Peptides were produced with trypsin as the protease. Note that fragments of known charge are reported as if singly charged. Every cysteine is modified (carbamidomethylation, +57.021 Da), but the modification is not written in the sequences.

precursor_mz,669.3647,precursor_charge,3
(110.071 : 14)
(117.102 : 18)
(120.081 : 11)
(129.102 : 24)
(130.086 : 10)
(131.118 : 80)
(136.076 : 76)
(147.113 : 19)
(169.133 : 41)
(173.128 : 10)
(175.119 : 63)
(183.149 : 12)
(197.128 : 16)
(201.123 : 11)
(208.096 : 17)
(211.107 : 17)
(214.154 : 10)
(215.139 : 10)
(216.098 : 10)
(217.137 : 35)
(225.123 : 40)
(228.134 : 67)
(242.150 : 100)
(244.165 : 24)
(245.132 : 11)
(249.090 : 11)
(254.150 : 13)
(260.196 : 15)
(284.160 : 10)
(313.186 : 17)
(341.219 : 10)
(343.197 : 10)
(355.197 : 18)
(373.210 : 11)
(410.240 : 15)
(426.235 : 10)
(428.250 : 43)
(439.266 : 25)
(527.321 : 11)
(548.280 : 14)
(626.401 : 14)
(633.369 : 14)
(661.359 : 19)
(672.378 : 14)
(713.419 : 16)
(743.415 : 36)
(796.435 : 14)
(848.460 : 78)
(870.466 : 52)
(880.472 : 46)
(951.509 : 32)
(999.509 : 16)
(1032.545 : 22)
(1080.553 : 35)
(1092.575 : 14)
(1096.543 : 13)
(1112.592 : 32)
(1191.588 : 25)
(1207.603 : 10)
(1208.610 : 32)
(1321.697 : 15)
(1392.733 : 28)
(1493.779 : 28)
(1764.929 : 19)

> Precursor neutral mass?
A neutral mass of 2005.072 Da follows from (m/z − 1.00728) × 3.

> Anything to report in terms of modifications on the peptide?
None to report.

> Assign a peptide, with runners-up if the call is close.
LQASLTALQEAHAQQLQR
Posterior probability: 0.99

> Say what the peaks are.
mz,ion
110.071,imm H
175.119,y1
214.154,a2
225.123,b2-NH3
242.150,b2
313.186,b3
373.210,int. ASLT
672.378,y5
743.415,y6
880.472,y7
951.509,y8
1080.553,y9
1191.588,y10-NH3
1208.610,y10
1321.697,y11
1392.733,y12
1493.779,y13
1764.929,y16

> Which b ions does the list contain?
b2 and b3.

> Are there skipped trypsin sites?
None present.

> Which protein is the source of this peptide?
Homeobox protein cut isoform X1 (LOC118274534, A0A9R0EP21, Spodoptera frugiperda), residues 157 to 174; number of other genes with the same peptide: 2.